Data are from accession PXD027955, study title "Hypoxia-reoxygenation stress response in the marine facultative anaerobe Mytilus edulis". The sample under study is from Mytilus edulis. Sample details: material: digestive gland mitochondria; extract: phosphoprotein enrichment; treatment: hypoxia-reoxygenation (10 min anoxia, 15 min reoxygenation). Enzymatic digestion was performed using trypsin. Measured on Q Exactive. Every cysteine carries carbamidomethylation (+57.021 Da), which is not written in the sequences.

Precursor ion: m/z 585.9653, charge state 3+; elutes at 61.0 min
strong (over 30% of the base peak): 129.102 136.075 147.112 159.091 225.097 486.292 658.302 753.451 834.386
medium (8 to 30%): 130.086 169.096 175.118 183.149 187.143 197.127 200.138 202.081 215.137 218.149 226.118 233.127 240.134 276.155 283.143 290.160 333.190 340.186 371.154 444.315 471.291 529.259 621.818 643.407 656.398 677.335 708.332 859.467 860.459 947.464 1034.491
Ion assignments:
- 147.112: y1 +K
- 276.155: y2 +E
- 486.292: y4 +PL
- 656.398: y6 +AV
- 753.451: y7 +P
- 529.259: b5
- 658.302: b6 +E
- 129.102: y1-H2O
- 130.086: y1-NH3
- 340.186: internal-PLE
Rank 1: DGVKEEPM[+15.9949]TPAVPLEK
Probability: 0.90
PTMs: oxidation on M8
Theoretical neutral mass: 1754.8761 Da
Precursor mass error: -1.1 ppm
Backbone bonds with an ion: 7 of 15
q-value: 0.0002
Protein match: K Homology domain-containing protein (MEDL_6202, A0A8S3Q657)
Species: Mytilus edulis
Order not fixed by the main ion series: D1-E5, P7-T9, A11-V12, P13-L14